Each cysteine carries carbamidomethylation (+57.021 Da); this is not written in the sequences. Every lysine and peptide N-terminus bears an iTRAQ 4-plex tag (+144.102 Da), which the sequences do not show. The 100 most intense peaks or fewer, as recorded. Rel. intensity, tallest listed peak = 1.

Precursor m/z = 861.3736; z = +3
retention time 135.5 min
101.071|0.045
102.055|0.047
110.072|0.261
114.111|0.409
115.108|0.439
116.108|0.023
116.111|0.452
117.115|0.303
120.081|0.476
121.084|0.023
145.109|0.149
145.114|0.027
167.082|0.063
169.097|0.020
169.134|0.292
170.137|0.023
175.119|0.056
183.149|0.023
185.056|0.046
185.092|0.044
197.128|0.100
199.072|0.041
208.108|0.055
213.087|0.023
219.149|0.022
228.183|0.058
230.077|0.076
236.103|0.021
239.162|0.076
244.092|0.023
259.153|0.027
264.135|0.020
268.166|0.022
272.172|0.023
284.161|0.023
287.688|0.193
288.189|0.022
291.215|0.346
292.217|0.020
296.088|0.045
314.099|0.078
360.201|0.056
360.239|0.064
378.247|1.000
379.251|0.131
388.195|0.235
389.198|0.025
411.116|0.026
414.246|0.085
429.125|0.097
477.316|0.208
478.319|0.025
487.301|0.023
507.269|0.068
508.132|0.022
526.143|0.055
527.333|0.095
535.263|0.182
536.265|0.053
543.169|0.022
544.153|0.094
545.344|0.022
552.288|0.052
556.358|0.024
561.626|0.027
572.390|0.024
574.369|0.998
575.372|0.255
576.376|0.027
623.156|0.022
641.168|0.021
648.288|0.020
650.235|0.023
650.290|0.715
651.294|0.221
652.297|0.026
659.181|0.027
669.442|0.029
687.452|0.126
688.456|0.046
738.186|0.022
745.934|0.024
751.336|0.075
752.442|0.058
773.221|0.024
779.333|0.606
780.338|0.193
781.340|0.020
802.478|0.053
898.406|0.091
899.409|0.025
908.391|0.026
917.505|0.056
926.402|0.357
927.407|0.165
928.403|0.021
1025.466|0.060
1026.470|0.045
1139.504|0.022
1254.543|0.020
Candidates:
1. GGEFDEFVNDDT(+79.97)DDDLPVSK 99%
Mods: phosphorylation on T12; Molecular formula: C102[13C]6H161N24[15N]2O45P; Theoretical neutral mass: 2581.0989 Da; Error: +0.0 ppm; Explained intensity: 84%; Bond coverage: 16 of 19; Protein: RNA polymerase-associated protein CTR9 homolog (Ctr9, Q62018); Residues: 914-933; Species: Mus musculus; Measured neutral mass: 2581.099 Da
Explained peaks:
m/z 378.25: y2
m/z 574.37: y4
m/z 650.29: b5
m/z 779.33: b6
m/z 120.08: imm. F
m/z 116.11: reporter
m/z 115.11: reporter
m/z 114.11: reporter
m/z 926.40: b7
m/z 291.22: y1
m/z 117.12: reporter
m/z 169.13: int. PV-CO
m/z 575.37: y4 iso1
m/z 388.20: b3
m/z 651.29: b5 iso1
m/z 477.32: y3
m/z 287.69: y4++
m/z 780.34: b6 iso1
m/z 535.26: b4
m/z 927.41: b7 iso1
m/z 145.11: intact tag
m/z 379.25: y2 iso1
m/z 687.45: y5
m/z 197.13: int. PV
m/z 898.41: a7
m/z 230.08: int. ND
m/z 239.16: y3++
m/z 751.34: a6
m/z 507.27: a4
m/z 360.24: y2-H2O
m/z 1025.47: b8
m/z 917.51: y7
m/z 360.20: a3
m/z 536.27: b4 iso1
m/z 802.48: y6
m/z 102.06: imm. E
m/z 688.46: y5 iso1
m/z 1026.47: b8 iso1
m/z 669.44: y5-H2O
m/z 259.15: b2
m/z 576.38: y4 iso2
m/z 908.39: b7-H2O
m/z 652.30: b5 iso2
m/z 478.32: y3 iso1
m/z 899.41: a7 iso1
m/z 389.20: b3 iso1
m/z 556.36: y4-H2O
m/z 284.16: int. PVS
m/z 121.08: imm. F iso1
m/z 170.14: int. PV-CO iso1
m/z 116.11: reporter
m/z 1139.50: b9
m/z 288.19: y4++ iso1
m/z 928.40: b7 iso2
m/z 292.22: y1 iso1
m/z 781.34: b6 iso2
m/z 1254.54: b10

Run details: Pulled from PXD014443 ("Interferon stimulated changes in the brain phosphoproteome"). Species sampled: Mus musculus. Sample conditions: material: primary astrocytes; extract: singly phosphorylated peptides; fraction: 2. Digestion was done with trypsin. Acquisition instrument: Q Exactive.